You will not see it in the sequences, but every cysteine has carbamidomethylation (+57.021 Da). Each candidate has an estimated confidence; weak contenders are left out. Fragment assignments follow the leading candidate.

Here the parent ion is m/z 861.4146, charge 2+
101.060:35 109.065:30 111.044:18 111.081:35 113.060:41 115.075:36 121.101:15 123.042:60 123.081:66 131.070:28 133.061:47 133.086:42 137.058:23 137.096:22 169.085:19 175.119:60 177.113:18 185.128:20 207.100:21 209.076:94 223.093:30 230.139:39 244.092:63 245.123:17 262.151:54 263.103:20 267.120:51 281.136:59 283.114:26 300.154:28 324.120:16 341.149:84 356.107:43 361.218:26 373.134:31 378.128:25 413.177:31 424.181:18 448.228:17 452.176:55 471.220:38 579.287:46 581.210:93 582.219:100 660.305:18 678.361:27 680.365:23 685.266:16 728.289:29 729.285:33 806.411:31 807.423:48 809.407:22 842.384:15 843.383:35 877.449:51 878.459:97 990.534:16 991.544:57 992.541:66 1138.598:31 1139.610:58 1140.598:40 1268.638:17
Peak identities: {"y1": 175.119, "y2-NH3": 245.123, "y2": 262.151, "b3-NH3": 324.120, "b3": 341.149, "y3": 361.218, "y5": 579.287, "y6": 678.361, "y7": 806.411, "y8": 877.449, "y9": 990.534}
Likeliest peptide: QPDN(deam)EFLAQVSMVSR
Probability correct: 0.65
Close rivals: Q(deam)PDNEFLAQVSMVSR (confidence 0.10); QPDNEFLAQVSMVSR picked at isotope +1 (confidence 0.10)
Precursor neutral mass: 1720.815 Da

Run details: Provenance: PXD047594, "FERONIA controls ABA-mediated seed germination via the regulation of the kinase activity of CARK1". Organism: Arabidopsis thaliana. The sample: material: immunoprecipitated protein; extract: immunoprecipitation, tryptic digest. Protease: trypsin. For these measurements the instrument was Q Exactive HF and fragmentation was done by HCD.